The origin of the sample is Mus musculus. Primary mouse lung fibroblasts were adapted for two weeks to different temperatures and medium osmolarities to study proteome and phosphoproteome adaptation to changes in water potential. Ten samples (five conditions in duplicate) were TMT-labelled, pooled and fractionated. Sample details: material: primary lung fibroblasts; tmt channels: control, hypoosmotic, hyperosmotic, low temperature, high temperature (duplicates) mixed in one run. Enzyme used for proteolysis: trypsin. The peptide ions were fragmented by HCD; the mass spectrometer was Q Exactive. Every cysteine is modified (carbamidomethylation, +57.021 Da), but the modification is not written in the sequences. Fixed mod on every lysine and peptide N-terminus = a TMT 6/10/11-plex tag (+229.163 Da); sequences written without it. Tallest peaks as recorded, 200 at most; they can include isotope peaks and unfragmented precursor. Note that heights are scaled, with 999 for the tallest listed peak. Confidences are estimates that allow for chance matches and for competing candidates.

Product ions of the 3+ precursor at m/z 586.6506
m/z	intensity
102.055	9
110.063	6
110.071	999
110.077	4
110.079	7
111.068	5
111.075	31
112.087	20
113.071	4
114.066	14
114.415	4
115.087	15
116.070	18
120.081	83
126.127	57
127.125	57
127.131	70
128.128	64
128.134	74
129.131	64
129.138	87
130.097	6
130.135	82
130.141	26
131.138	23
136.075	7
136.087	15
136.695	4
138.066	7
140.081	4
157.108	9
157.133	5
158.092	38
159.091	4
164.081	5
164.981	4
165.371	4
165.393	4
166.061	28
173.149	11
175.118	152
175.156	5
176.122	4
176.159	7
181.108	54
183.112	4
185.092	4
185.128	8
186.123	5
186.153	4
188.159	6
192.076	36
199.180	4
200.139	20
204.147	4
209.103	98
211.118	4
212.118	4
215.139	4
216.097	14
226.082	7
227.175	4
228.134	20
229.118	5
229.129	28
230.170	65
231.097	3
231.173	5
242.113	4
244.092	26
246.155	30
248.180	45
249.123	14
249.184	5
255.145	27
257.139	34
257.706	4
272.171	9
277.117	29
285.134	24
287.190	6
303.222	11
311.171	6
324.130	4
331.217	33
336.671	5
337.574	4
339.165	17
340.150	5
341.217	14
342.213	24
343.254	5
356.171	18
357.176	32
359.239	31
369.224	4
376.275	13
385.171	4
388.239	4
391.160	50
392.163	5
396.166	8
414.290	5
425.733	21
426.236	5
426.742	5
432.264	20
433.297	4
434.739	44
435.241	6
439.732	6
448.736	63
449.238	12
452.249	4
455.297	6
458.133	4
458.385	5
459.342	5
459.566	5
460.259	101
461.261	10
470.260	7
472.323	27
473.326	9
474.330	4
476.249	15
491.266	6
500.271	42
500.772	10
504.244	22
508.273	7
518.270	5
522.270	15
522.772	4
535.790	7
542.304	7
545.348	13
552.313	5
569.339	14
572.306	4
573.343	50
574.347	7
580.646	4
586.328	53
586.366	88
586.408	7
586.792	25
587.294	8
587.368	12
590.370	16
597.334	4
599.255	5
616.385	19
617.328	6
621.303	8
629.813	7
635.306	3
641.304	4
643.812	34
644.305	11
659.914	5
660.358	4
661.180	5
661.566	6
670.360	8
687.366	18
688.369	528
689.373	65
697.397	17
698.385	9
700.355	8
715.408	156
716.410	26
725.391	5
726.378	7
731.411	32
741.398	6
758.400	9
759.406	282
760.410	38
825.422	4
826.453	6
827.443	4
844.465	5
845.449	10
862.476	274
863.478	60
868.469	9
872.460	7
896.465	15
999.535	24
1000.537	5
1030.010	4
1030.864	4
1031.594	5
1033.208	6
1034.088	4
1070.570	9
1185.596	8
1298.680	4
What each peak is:
175.118 y1+ +R
246.155 y2+ +A
359.239 y3+ +L
472.323 y4+ +L
715.408 y6+ +EN
862.476 y7+ +F
999.535 y8+ +H
500.271 y8++
1070.570 y9+ +A
535.790 y9++
1185.596 y10+ +D
1298.680 y11+ +L
331.217 b1+ +T
460.259 b2+ +E
573.343 b3+ +L
688.369 b4+ +D
759.406 b5+ +A
896.465 b6+ +H
448.736 b6++
522.270 b7++ +F
643.812 b9++ +EN
700.355 b10++ +L
157.108 y1-H2O+
158.092 y1-NH3+
229.129 y2-NH3+
342.213 y3-NH3+
455.297 y4-NH3+
569.339 y5-NH3+
697.397 y6-H2O+
698.385 y6-NH3+
844.465 y7-H2O+
845.449 y7-NH3+
491.266 y8-H2O++
670.360 b4-H2O+
741.398 b5-H2O+
439.732 b6-H2O++
635.306 b9-NH3++
303.222 a1+
432.264 a2+
545.348 a3+
731.411 a5+
868.469 a6+
580.646 precursor-H2O+++
157.133 internal LA-CO
181.108 internal AH-CO
185.128 internal LA
199.180 internal LL-CO
200.139 internal NL-CO
209.103 internal AH
216.097 internal EN-CO
226.082 internal EN-H2O
227.175 internal LL
228.134 internal NL
229.118 internal LD
244.092 internal EN
249.123 internal FE-CO
257.139 internal HF-CO
277.117 internal FE
285.134 internal HF
324.130 internal DAH
339.165 internal ENL-H2O
341.217 internal NLL
356.171 internal AHF
357.176 internal ENL
391.160 internal FEN
470.260 internal ENLL
504.244 internal FENL
102.055 E immonium
110.071 H immonium
112.087 R-NH3 immonium
120.081 F immonium
230.170 intact tag
126.127 tag reporter
127.125 tag reporter
127.131 tag reporter
128.128 tag reporter
128.134 tag reporter
129.131 tag reporter
129.138 tag reporter
130.135 tag reporter
130.141 tag reporter
131.138 tag reporter
176.122 y1+ isotope
231.173 intact tag isotope
392.163 internal FEN isotope
449.238 b6++ isotope
461.261 b2+ isotope
473.326 y4+ isotope
474.330 y4+ 2nd isotope
500.772 y8++ isotope
522.772 b7++ isotope
574.347 b3+ isotope
689.373 b4+ isotope
716.410 y6+ isotope
760.410 b5+ isotope
863.478 y7+ isotope
1000.537 y8+ isotope
Peptide candidates: {"TELDAHFENLLAR": "99%"}
Modifications: only the fixed ones | Monoisotopic mass: 1756.9311 Da | Error: -0.6 ppm | Bond coverage: 11 of 12 | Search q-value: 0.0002 | Organism: Mus musculus